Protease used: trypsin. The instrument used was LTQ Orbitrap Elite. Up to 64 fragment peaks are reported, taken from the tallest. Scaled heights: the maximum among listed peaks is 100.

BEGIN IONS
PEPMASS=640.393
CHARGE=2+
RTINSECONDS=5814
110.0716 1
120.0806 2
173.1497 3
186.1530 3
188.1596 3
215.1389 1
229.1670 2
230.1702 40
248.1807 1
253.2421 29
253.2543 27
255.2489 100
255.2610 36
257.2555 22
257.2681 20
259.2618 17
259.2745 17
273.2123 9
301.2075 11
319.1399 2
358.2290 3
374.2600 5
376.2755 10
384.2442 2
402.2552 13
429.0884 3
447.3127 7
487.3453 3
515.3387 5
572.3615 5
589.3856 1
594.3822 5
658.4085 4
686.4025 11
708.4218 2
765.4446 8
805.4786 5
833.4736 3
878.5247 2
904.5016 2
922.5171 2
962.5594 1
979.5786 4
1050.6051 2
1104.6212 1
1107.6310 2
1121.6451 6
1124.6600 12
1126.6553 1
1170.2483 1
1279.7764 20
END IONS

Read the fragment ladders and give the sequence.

The neutral mass of the precursor (m/z 640.393, 2+) is 1278.771 Da.

y fragments, read from the C-terminus, starting with one water and one proton (19.018):
y1 376.2755: +357.2577 = K(+229.16)
y2 447.3127: +71.0372 = A
y3 594.3822: +147.0695 = F
y4 708.4218: +114.0396 = N
y5 765.4446: +57.0228 = G
y6 878.5247: +113.0801 = L/I
y7 979.5786: +101.0539 = T
From the final y ion to the full peptide (MH+): 300.20 = A with the terminal +229.16

b-ion series, N-terminus onward, starting at 1.007 (a proton):
b1 301.2075: +300.2002 = A with the terminal +229.16
b2 402.2552: +101.0477 = T
b3 515.3387: +113.0835 = L/I
b4 572.3615: +57.0228 = G
b5 686.4025: +114.0410 = N
b6 833.4736: +147.0711 = F
b7 904.5016: +71.0280 = A
Remainder from the last b ion to MH+ minus water: 357.27 = K(+229.16)

Calculated mass 1278.770 Da; matched peptide (tmt)-ATLGNFAK(tmt). Caveat: nothing in these steps tells L from I.

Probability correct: 99%
Fragment ions:
120.0806  F immonium
230.1702  cleaved tag
273.2123  a1
301.2075  b1
319.1399  internal GNF
374.2600  a2
376.2755  y1
384.2442  b2-H2O
402.2552  b2
447.3127  y2
487.3453  a3
515.3387  b3
572.3615  b4
594.3822  y3
658.4085  a5
686.4025  b5
708.4218  y4
765.4446  y5
805.4786  a6
833.4736  b6
878.5247  y6
904.5016  b7
962.5594  y7-NH3
979.5786  y7
1279.7764  precursor